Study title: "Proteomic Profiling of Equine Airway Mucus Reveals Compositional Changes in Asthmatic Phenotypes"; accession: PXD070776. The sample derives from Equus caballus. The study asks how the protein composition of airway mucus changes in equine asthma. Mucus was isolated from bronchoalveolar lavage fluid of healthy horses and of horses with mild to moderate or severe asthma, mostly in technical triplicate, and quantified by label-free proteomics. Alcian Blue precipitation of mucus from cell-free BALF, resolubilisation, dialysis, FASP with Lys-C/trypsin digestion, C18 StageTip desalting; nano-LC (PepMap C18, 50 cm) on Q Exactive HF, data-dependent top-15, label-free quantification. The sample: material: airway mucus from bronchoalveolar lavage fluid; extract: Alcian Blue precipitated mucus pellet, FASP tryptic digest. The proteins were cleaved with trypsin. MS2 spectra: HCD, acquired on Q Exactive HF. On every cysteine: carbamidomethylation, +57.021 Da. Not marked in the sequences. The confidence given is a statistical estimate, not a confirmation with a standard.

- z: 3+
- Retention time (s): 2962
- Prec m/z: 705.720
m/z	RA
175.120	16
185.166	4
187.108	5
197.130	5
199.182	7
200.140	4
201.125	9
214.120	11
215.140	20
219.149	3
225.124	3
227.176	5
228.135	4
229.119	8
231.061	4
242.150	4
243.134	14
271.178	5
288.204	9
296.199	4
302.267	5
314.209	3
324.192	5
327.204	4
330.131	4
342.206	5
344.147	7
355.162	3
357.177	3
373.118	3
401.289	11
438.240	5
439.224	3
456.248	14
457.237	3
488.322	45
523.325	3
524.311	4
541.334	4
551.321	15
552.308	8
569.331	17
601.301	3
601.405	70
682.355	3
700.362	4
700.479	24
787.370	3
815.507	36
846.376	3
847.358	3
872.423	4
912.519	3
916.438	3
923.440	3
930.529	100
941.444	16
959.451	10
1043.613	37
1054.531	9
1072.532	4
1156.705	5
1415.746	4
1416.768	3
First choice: EIVNIMDGSLIDDVISLIR (firm, 99%)
Mods: none | Theoretical neutral mass: 2114.1293 Da | Backbone bonds with an ion: 15 of 18 | From protein: Complement component C9 (C9, P48770) | Organism: Equus caballus | Neutral mass: 2114.138 Da | Residues the ladder does not order: E1-I2, M6-G8
Explained peaks: y1 175.120, internal-LI-CO 199.182, internal-NI-CO 200.140, internal-SL 201.125, internal-VN 214.120, a2 215.140, b2-H2O 225.124, internal-LI 227.176, internal-NI 228.135, internal-ID 229.119, internal-DD 231.061, b2 243.134, y2-NH3 271.178, y2 288.204, a3 314.209, b3-H2O 324.192, internal-IVN 327.204, internal-DDV 330.131, b3 342.206, internal-IDD 344.147, y3 401.289, b4-H2O 438.240, b4-NH3 439.224, b4 456.248, y4 488.322, a5 541.334, b5-H2O 551.321, b5-NH3 552.308, b5 569.331, y5 601.405, b6-H2O 682.355, y6 700.479, y7 815.507, b8 872.423, y8-H2O 912.519, y8 930.529, b9-H2O 941.444, b9 959.451, y9 1043.613, b10-H2O 1054.531, b10 1072.532, y10 1156.705